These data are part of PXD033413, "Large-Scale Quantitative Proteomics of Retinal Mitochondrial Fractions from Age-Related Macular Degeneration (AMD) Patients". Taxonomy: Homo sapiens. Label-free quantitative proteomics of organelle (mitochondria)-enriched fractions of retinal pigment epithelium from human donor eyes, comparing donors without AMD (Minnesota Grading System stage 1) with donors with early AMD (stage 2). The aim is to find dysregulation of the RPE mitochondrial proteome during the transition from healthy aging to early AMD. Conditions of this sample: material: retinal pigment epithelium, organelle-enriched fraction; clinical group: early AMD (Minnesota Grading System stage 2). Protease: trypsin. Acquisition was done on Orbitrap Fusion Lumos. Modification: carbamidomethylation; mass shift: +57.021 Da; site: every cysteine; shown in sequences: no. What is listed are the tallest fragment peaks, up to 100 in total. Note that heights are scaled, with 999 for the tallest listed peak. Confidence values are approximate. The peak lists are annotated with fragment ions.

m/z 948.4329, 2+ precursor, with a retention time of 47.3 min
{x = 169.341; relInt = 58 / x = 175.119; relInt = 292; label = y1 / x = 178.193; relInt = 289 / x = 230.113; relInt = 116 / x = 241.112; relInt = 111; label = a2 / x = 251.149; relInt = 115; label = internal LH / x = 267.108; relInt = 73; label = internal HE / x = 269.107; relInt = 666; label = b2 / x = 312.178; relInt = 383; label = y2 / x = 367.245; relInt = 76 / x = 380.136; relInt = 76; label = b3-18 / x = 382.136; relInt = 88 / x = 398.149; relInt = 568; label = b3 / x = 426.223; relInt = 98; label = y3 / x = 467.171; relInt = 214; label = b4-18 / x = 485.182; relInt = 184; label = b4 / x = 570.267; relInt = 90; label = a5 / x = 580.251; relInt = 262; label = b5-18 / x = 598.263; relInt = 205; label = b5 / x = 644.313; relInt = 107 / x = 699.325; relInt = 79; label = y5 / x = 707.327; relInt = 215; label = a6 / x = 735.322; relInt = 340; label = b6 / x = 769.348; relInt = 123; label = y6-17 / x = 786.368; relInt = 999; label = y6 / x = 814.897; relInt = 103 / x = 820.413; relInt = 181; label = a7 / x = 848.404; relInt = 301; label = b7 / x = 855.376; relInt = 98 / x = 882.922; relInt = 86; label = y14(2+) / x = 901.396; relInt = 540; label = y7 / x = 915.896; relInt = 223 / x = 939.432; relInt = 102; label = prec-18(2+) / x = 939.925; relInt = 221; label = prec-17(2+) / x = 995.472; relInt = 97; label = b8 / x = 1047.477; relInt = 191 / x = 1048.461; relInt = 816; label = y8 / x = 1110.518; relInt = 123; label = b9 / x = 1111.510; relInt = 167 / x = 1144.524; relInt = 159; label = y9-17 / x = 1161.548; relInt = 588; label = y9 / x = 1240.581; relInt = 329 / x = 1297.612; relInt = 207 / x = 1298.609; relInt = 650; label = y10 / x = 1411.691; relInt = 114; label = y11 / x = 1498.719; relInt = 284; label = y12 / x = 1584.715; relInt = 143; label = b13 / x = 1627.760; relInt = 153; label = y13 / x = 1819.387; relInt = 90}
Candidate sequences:
#1 MHESLHLFN[Deamidated]SICNHR, probability 0.99
Modifications: deamidation on N9 | Matched intensity: 82% | Cleavages seen: 13 of 14 | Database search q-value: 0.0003